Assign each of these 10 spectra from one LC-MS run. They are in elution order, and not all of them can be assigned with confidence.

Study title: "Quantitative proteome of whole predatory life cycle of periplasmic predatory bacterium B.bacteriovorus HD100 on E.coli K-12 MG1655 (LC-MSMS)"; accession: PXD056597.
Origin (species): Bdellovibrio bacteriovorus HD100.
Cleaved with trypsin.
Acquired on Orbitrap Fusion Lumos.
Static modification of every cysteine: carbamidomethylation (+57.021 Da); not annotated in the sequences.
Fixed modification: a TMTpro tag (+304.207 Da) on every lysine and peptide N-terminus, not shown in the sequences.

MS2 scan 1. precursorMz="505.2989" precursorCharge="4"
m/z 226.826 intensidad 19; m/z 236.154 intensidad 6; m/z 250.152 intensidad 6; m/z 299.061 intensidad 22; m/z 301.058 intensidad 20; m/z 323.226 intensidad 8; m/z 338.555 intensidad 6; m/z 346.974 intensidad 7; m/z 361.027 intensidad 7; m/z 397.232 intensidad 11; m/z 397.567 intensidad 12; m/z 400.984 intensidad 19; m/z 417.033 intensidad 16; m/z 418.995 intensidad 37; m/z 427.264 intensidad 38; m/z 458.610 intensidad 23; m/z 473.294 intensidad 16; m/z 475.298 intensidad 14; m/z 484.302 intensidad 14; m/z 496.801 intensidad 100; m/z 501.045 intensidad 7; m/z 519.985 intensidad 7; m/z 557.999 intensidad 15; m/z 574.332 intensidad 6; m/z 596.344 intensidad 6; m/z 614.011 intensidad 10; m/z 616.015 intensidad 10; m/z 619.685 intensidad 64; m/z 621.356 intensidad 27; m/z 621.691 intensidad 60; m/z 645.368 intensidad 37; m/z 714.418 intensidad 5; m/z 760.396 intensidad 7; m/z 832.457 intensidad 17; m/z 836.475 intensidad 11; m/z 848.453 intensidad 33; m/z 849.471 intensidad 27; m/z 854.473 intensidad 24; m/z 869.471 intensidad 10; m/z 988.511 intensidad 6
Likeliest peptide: KHRVEDALNATR
Posterior probability: 0.90
Formula: C74[13C]14H150N24[15N]4O25
Explained intensity: 14%
Bonds covered: 6 of 11
Species: Bdellovibrio bacteriovorus
Fragment assignments: 574.332 -> y5; 645.368 -> y6; 760.396 -> y7; 988.511 -> y9; 458.610 -> b6 3+; 519.985 -> b8 3+; 557.999 -> b9 3+; 714.418 -> b7-NH3 2+; 501.045 -> prec-NH3 4+

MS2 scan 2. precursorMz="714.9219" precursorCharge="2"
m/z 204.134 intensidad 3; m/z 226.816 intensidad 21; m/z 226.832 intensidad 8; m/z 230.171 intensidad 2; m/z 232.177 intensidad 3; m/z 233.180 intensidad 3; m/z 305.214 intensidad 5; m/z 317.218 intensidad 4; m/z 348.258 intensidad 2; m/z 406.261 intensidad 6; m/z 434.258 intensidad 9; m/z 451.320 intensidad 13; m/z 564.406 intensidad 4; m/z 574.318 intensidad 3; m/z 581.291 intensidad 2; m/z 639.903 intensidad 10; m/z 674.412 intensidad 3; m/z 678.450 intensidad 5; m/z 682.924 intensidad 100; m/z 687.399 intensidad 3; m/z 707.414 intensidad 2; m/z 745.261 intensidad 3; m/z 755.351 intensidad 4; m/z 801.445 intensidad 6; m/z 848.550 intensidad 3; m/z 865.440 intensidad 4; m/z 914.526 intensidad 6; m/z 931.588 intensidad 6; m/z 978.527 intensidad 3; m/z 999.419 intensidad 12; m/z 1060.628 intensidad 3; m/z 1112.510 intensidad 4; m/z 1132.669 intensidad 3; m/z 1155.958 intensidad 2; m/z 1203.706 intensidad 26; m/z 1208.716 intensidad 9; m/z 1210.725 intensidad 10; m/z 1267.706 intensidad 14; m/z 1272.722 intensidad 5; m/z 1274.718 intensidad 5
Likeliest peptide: EM(ox)GLNIK
Posterior probability: 0.90
Formula: C50[13C]14H111N11[15N]4O18S
Explained intensity: 52%
Bonds covered: 5 of 6
Species: Bdellovibrio bacteriovorus
Fragment assignments: 451.320 -> y1; 564.406 -> y2; 678.450 -> y3; 848.550 -> y5; 434.258 -> b1; 581.291 -> b2; 865.440 -> b5; 978.527 -> b6; 931.588 -> y6-CH4SO; 574.318 -> b3-CH4SO; 687.399 -> b4-CH4SO; 801.445 -> b5-CH4SO; 914.526 -> b6-CH4SO; 406.261 -> a1; 682.924 -> prec-CH4SO 2+; 305.214 -> whole tag

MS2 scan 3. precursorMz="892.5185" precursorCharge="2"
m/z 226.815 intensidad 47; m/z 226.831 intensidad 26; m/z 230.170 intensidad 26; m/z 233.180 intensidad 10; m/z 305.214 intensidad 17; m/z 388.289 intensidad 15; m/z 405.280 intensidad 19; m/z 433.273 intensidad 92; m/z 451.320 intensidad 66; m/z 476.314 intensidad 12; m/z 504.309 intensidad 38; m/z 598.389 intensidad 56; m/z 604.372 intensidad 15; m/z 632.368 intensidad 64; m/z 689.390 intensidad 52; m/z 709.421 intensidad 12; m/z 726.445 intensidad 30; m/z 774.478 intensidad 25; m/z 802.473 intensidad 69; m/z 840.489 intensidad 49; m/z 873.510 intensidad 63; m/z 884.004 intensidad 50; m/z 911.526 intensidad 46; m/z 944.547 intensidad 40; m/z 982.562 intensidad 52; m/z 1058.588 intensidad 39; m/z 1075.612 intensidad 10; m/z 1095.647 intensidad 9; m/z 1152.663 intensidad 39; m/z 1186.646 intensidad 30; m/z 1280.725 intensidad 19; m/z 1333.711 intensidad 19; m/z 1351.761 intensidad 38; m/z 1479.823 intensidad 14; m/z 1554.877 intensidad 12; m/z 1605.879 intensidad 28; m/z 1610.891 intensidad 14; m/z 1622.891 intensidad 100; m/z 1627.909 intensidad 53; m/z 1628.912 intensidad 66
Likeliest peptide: QAQGLAANQFK
Posterior probability: 0.99
Formula: C67[13C]14H132N18[15N]4O22
Explained intensity: 72%
Bonds covered: 10 of 10
Species: Bdellovibrio bacteriovorus
Fragment assignments: 451.320 -> y1; 598.389 -> y2; 726.445 -> y3; 840.489 -> y4; 911.526 -> y5; 982.562 -> y6; 1095.647 -> y7; 1152.663 -> y8; 1280.725 -> y9; 1351.761 -> y10; 433.273 -> b1; 504.309 -> b2; 632.368 -> b3; 689.390 -> b4; 802.473 -> b5; 873.510 -> b6; 944.547 -> b7; 1058.588 -> b8; 1186.646 -> b9; 1333.711 -> b10; 709.421 -> y3-NH3; 405.280 -> a1; 476.314 -> a2; 604.372 -> a3; 774.478 -> a5; 884.004 -> prec-NH3 2+; 305.214 -> whole tag

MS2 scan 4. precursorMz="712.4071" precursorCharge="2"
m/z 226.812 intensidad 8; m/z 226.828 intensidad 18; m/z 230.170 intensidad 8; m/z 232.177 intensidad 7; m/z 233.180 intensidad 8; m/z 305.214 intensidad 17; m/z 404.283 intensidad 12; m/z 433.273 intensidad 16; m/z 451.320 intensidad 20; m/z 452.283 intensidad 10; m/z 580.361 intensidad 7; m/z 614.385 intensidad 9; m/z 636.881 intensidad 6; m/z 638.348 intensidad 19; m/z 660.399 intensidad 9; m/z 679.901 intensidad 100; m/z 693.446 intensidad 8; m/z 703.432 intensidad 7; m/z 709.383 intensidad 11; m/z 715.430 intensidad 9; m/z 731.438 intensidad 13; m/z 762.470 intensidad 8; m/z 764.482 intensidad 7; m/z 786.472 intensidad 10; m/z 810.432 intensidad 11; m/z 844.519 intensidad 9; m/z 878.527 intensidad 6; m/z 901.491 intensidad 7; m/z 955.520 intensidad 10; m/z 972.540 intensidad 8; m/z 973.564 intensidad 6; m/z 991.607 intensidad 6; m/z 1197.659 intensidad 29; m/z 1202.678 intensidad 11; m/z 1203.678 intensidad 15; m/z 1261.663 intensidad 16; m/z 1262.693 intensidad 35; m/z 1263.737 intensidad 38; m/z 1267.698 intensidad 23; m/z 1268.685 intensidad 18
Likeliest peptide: FADATYK
Posterior probability: 0.99
Formula: C54[13C]14H104N10[15N]4O18
Explained intensity: 22%
Bonds covered: 6 of 6
Species: Bdellovibrio bacteriovorus
Fragment assignments: 451.320 -> y1; 614.385 -> y2; 715.430 -> y3; 786.472 -> y4; 901.491 -> y5; 972.540 -> y6; 452.283 -> b1; 638.348 -> b3; 709.383 -> b4; 810.432 -> b5; 305.214 -> whole tag
Likely co-fragmented peptide: QLNALEK (2+, m/z 712.44): 580.361 -> y2; 660.399 -> b3; 693.446 -> y3; 731.438 -> b4; 764.482 -> y4; 844.519 -> b5; 878.527 -> y5; 973.564 -> b6; 991.607 -> y6

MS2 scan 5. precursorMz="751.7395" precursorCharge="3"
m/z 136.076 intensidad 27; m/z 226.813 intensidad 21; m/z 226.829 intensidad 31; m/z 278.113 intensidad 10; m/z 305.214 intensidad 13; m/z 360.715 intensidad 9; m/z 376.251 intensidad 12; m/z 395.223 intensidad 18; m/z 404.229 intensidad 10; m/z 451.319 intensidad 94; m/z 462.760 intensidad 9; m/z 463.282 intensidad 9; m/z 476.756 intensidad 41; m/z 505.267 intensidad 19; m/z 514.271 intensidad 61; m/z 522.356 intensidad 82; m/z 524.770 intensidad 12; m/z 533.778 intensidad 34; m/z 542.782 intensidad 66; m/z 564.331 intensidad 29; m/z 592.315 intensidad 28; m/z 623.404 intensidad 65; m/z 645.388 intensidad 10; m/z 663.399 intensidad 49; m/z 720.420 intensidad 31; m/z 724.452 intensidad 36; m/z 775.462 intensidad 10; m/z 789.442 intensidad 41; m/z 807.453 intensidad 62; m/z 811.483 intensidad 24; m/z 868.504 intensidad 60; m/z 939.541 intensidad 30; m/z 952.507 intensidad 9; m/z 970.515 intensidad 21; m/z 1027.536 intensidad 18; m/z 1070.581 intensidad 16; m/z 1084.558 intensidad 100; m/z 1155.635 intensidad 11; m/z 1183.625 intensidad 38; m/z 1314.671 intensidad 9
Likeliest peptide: ASTVGSYGGVMAGSTTAK
Posterior probability: 0.99
Formula: C84[13C]14H163N21[15N]4O32S
Explained intensity: 71%
Bonds covered: 17 of 17
Species: Bdellovibrio bacteriovorus
Fragment assignments: 451.319 -> y1; 522.356 -> y2; 623.404 -> y3; 724.452 -> y4; 811.483 -> y5; 868.504 -> y6; 939.541 -> y7; 1070.581 -> y8; 376.251 -> b1; 463.282 -> b2; 564.331 -> b3; 663.399 -> b4; 720.420 -> b5; 807.453 -> b6; 970.515 -> b7; 1027.536 -> b8; 1084.558 -> b9; 1183.625 -> b10; 1314.671 -> b11; 645.388 -> b4-H2O; 789.442 -> b6-H2O; 952.507 -> b7-H2O; 1155.635 -> a10; 278.113 -> int(YGG); 136.076 -> immonium Y; 305.214 -> whole tag

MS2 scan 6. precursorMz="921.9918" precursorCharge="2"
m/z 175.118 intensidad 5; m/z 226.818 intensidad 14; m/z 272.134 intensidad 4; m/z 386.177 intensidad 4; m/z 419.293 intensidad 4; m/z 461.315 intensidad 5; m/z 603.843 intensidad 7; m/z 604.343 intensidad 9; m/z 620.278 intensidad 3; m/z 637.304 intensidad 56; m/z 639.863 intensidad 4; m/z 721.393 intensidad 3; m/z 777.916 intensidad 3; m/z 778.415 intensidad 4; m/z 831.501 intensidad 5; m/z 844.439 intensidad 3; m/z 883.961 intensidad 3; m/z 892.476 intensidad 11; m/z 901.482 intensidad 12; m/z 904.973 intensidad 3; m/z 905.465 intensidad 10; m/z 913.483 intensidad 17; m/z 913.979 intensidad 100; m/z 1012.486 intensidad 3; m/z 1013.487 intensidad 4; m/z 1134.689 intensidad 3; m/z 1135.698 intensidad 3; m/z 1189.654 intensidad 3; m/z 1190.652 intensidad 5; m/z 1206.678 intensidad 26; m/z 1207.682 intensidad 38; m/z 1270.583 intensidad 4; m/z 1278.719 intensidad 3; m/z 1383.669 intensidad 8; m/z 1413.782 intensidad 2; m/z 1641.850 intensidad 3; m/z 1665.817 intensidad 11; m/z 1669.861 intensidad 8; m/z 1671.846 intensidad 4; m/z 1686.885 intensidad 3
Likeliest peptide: RLAGEFLDAYNNR
Posterior probability: 0.90
Formula: C75[13C]7H128N22[15N]2O24
Explained intensity: 45%
Bonds covered: 5 of 12
Species: Bdellovibrio bacteriovorus
Fragment assignments: 175.118 -> y1; 637.304 -> y5; 1012.486 -> y8; 461.315 -> b1; 831.501 -> b5; 1206.678 -> b8; 603.843 -> b8 2+; 777.916 -> b11 2+; 272.134 -> y2-NH3; 386.177 -> y3-NH3; 620.278 -> y5-NH3; 1189.654 -> b8-NH3; 913.483 -> prec-NH3 2+; 604.343 -> b8 2+ isotope; 778.415 -> b11 2+ isotope; 1207.682 -> b8 isotope

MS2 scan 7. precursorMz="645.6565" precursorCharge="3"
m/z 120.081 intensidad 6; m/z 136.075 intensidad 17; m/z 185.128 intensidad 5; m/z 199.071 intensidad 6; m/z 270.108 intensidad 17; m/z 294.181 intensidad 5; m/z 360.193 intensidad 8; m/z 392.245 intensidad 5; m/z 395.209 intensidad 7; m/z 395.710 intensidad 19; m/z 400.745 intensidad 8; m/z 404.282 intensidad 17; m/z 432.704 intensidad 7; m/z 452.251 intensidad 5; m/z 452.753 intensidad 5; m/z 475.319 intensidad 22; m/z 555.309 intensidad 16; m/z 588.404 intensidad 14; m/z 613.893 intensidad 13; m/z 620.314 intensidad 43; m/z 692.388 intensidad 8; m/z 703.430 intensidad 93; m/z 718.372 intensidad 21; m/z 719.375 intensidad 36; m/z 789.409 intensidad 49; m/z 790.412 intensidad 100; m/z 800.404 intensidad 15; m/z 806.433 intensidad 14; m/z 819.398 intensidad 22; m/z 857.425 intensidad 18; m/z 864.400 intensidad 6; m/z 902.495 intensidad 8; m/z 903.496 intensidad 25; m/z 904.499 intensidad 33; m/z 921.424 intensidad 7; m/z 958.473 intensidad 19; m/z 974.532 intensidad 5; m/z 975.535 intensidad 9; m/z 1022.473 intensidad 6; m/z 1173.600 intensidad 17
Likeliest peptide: NTTANYFPFSPESR
Posterior probability: 0.60
Fragment assignments: 819.398 -> y7; 692.388 -> b4; 806.433 -> b5; 789.409 -> b5-NH3; 120.081 -> immonium F; 136.075 -> immonium Y
Likely co-fragmented peptide: VALDPLTGPM(ox)PYQGR (3+, m/z 645.68): 475.319 -> b2; 588.404 -> b3; 620.314 -> y5; 703.430 -> b4; 864.400 -> y7; 921.424 -> y8; 1022.473 -> y9

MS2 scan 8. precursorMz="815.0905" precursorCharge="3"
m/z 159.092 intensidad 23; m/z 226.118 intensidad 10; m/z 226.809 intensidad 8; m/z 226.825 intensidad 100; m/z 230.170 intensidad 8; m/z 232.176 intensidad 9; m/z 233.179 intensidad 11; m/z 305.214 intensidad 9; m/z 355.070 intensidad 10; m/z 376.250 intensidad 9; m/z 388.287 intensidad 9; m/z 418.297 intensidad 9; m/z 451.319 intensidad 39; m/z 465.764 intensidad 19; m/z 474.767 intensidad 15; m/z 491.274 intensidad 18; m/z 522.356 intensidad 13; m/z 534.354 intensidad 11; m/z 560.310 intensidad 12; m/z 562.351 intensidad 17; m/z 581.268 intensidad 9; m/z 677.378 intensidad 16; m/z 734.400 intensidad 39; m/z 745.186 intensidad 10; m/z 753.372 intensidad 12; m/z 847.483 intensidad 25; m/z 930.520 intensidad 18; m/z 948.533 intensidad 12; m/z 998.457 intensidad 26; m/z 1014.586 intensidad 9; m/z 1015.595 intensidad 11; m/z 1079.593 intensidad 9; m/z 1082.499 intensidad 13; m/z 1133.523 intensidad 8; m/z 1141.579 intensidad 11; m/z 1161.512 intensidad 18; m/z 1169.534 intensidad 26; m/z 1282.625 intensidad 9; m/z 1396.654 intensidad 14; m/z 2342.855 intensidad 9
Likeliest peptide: ASVDGITVNISNTCFGTNLR
Posterior probability: 0.99
Formula: C97[13C]7H172N28[15N]2O35S
Explained intensity: 35%
Bonds covered: 11 of 19
Species: Bdellovibrio bacteriovorus
Fragment assignments: 560.310 -> y5; 1082.499 -> y9; 1169.534 -> y10; 1282.625 -> y11; 1396.654 -> y12; 376.250 -> b1; 562.351 -> b3; 677.378 -> b4; 734.400 -> b5; 847.483 -> b6; 948.533 -> b7; 930.520 -> b7-H2O; 534.354 -> a3; 305.214 -> whole tag

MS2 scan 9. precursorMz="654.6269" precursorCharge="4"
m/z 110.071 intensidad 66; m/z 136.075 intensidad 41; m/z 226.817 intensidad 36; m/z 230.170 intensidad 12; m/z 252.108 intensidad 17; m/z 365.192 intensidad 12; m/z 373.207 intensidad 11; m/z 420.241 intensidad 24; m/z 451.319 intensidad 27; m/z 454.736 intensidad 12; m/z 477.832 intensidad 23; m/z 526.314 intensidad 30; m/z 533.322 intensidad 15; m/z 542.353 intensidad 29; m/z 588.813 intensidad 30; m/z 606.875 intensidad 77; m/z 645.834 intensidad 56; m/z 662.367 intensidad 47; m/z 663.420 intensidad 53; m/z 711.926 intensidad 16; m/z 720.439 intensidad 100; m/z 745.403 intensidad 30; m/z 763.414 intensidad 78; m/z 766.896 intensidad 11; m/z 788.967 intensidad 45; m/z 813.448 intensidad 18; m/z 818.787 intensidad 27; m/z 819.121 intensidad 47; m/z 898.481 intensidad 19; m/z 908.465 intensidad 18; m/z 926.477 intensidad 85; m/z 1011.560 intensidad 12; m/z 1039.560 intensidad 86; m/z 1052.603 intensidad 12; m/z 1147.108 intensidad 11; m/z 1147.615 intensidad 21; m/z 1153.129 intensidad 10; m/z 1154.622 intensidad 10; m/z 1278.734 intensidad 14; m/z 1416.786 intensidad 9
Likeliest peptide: DLETYLHNIEEAKK
Posterior probability: 0.99
Formula: C99[13C]21H194N22[15N]6O35
Explained intensity: 81%
Bonds covered: 12 of 13
Species: Bdellovibrio bacteriovorus
Fragment assignments: 451.319 -> y1; 477.832 -> y3 2+; 542.353 -> y4 2+; 606.875 -> y5 2+; 663.420 -> y6 2+; 720.439 -> y7 2+; 788.967 -> y8 2+; 526.314 -> y8 3+; 420.241 -> b1; 533.322 -> b2; 662.367 -> b3; 763.414 -> b4; 926.477 -> b5; 1039.560 -> b6; 588.813 -> b7 2+; 645.834 -> b8 2+; 766.896 -> b10 2+; 711.926 -> y7-NH3 2+; 745.403 -> b4-H2O; 908.465 -> b5-H2O; 898.481 -> a5; 1011.560 -> a6; 252.108 -> int(HN); 365.192 -> int(LHN); 110.071 -> immonium H; 136.075 -> immonium Y

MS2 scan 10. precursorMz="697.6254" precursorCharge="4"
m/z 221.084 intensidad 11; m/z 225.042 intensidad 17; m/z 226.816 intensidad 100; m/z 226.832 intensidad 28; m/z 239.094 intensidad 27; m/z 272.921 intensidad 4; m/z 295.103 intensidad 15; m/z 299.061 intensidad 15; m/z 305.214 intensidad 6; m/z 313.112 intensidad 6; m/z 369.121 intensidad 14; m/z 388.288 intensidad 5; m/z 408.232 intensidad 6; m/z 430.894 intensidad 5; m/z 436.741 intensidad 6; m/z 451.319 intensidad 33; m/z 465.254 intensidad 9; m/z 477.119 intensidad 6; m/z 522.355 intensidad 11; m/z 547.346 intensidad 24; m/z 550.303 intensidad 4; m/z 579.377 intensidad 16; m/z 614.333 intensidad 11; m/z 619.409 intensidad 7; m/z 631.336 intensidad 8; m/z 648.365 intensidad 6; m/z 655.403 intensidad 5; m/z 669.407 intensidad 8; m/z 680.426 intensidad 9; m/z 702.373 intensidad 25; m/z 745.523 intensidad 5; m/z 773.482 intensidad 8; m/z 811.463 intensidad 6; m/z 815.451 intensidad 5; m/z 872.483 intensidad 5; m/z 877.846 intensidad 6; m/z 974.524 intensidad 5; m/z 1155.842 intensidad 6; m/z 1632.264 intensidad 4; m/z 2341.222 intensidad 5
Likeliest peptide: GPDGALGGANLGTSDLLYMTGAK
Posterior probability: 0.90
Formula: C109[13C]14H201N27[15N]4O39S
Explained intensity: 25%
Bonds covered: 10 of 22
Species: Bdellovibrio bacteriovorus
Fragment assignments: 451.319 -> y1; 522.355 -> y2; 579.377 -> y3; 680.426 -> y4; 811.463 -> y5; 974.524 -> y6; 631.336 -> b4; 702.373 -> b5; 815.451 -> b6; 872.483 -> b7; 305.214 -> whole tag